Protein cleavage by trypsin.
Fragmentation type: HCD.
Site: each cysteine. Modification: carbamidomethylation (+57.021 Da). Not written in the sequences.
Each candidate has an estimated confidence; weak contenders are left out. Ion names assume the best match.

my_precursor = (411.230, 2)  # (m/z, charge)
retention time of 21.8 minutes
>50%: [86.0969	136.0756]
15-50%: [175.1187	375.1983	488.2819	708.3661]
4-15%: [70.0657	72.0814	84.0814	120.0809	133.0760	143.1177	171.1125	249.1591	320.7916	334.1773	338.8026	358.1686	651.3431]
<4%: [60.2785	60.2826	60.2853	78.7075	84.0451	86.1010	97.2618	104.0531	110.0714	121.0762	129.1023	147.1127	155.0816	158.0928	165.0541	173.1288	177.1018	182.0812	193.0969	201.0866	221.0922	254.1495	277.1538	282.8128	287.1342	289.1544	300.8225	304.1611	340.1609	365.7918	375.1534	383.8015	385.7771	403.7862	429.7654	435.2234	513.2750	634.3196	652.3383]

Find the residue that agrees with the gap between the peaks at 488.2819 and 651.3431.
The gap is 163.0612, which matches tyrosine (Y), residue mass 163.0633.

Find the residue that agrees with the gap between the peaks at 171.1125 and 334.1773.
The match is tyrosine (Y): gap 163.0648, residue mass 163.0633.

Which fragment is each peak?
175.12: y(1) +R
304.16: y(2) +E
375.20: y(3) +A
488.28: y(4) +I
651.34: y(5) +Y
708.37: y(6) +G
171.11: b(2) +LG
334.18: b(3) +Y
158.09: y(1)-NH3
287.13: y(2)-NH3
358.17: y(3)-NH3
634.32: y(5)-NH3
143.12: a(2)
193.10: internal GY-CO
201.09: internal AE
221.09: internal GY
249.16: internal YI-CO
277.15: internal YI
84.05: imm. E-H2O
86.10: imm. L/I
136.08: imm. Y

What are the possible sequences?
- LGYIAER: 99%

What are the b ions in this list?
b2 and b3.

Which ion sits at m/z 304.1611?
Identity of m/z 304.1611: y(2) - the last 2 residues (ER), charge 1+.